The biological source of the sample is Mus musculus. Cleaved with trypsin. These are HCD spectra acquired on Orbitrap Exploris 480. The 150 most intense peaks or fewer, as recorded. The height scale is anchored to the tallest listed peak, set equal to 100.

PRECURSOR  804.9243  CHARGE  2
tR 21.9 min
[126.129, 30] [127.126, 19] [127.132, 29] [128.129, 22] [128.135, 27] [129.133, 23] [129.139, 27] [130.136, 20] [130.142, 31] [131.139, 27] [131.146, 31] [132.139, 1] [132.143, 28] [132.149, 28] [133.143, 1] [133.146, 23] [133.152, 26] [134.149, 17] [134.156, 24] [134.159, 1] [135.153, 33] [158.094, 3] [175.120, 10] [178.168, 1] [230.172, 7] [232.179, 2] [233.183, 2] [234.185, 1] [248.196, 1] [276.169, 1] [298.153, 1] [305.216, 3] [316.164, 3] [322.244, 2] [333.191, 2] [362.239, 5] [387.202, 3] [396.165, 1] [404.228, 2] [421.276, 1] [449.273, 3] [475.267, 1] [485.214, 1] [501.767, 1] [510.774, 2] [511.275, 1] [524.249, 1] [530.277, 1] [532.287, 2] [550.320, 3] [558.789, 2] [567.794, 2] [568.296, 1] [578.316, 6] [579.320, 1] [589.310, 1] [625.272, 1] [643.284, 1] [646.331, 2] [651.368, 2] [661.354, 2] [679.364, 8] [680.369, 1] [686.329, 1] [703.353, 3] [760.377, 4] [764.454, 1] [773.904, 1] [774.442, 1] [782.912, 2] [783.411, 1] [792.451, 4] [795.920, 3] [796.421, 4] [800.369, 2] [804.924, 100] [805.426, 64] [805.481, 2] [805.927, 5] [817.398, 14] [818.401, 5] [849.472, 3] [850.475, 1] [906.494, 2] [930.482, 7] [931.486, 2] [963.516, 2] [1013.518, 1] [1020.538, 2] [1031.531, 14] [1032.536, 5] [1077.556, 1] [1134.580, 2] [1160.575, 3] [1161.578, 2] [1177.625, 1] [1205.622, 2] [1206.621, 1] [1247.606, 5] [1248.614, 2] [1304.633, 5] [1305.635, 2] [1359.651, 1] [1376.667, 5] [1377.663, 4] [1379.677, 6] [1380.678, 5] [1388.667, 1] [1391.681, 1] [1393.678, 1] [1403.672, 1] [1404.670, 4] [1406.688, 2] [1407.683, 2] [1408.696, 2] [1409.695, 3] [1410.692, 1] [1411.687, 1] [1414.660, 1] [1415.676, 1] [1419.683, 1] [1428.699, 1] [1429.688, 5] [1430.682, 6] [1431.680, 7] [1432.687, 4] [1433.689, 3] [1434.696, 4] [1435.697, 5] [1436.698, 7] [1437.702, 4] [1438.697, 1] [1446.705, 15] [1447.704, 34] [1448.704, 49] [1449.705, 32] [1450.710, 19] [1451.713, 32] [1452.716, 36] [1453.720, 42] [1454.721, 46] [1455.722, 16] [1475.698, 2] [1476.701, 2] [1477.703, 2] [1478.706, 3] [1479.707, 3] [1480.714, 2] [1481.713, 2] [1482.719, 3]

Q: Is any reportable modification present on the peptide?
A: Yes, the peptide bears a TMTpro tag on the N-terminus.

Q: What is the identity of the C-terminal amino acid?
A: R, arginine.

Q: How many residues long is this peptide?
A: 16 residues.

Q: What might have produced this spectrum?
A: [+304.2071]-GSETLGGGGGGAAGTR, firm, 99%

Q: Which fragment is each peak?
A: 126.129: reporter | 127.126: reporter | 127.132: reporter | 128.129: reporter | 128.135: reporter | 129.133: reporter | 129.139: reporter | 130.136: reporter | 130.142: reporter | 131.139: reporter | 131.146: reporter | 132.139: reporter | 132.143: reporter | 132.149: reporter | 133.143: reporter | 133.146: reporter | 133.152: reporter | 134.149: reporter | 134.156: reporter | 134.159: reporter | 135.153: reporter | 158.094: y1-NH3 | 175.120: y1 | 276.169: y2 | 305.216: cleaved tag | 316.164: y3-NH3 | 333.191: y3 | 362.239: b1 | 387.202: y4-NH3 | 404.228: y4 | 421.276: a2 | 449.273: b2 | 475.267: y5 | 532.287: y6 | 550.320: a3 | 578.316: b3 | 579.320: b3 iso1 | 589.310: y7 | 646.331: y8 | 651.368: a4 | 661.354: b4-H2O | 679.364: b4 | 680.369: b4 iso1 | 686.329: y9-NH3 | 703.353: y9 | 760.377: y10 | 764.454: a5 | 774.442: b5-H2O | 792.451: b5 | 795.920: precursor-H2O++ | 796.421: precursor-H2O++ iso1 | 800.369: y11-NH3 | 804.924: precursor++ | 805.426: precursor++ iso1 | 805.927: precursor++ iso2 | 817.398: y11 | 818.401: y11 iso1 | 849.472: b6 | 850.475: b6 iso1 | 906.494: b7 | 930.482: y12 | 931.486: y12 iso1 | 963.516: b8 | 1013.518: y13-H2O | 1020.538: b9 | 1031.531: y13 | 1032.536: y13 iso1 | 1077.556: b10 | 1134.580: b11 | 1160.575: y14 | 1161.578: y14 iso1 | 1177.625: a12 | 1205.622: b12 | 1206.621: b12 iso1 | 1247.606: y15 | 1248.614: y15 iso1